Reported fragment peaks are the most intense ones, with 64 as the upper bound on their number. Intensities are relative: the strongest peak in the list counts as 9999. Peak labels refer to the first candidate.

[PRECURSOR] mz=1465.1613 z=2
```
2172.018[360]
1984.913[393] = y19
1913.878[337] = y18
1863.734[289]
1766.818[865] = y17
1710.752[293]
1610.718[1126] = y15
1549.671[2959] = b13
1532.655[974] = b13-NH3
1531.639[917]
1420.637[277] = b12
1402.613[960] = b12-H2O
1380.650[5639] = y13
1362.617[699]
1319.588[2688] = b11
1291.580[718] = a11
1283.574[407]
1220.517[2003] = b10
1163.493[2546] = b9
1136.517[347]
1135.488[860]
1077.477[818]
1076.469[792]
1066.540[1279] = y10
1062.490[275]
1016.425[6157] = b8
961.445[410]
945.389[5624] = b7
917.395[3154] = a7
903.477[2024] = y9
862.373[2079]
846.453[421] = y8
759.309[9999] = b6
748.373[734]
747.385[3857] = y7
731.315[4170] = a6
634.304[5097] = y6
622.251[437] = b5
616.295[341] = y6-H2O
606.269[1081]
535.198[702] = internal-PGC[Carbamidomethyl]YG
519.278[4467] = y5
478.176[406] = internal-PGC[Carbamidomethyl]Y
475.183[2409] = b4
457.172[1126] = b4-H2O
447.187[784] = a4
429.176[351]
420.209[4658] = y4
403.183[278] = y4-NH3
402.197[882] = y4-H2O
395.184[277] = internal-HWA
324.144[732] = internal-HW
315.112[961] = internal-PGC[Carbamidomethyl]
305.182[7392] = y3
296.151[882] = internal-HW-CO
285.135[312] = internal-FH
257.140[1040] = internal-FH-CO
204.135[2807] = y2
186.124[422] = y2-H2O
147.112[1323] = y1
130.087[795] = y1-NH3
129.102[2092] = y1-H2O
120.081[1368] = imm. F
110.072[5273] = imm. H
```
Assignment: [Gln->pyro-Glu]-QESFFHWAFGVTEPGC[Carbamidomethyl]YGVIDVDTGK
How sure: confident, 99%
Mods: cyclisation to pyroglutamate on the N-terminus and carbamidomethylation on C16; Formula: C135H185N31O41S; Mass error: +0.5 ppm; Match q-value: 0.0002; Protein match: Xaa-Pro dipeptidase (PEPD, P12955); Residues: 67-92; Organism: Homo sapiens; Order taken from the database: Q1-F4, P14-C16

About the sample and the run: Sampled organism(s): Homo sapiens. Conditions of this sample: run type: fraction series; material: kidney cortex biopsy, pooled; fraction: gel slice 13. Digestion protease: trypsin. Acquisition was done on Q Exactive HF.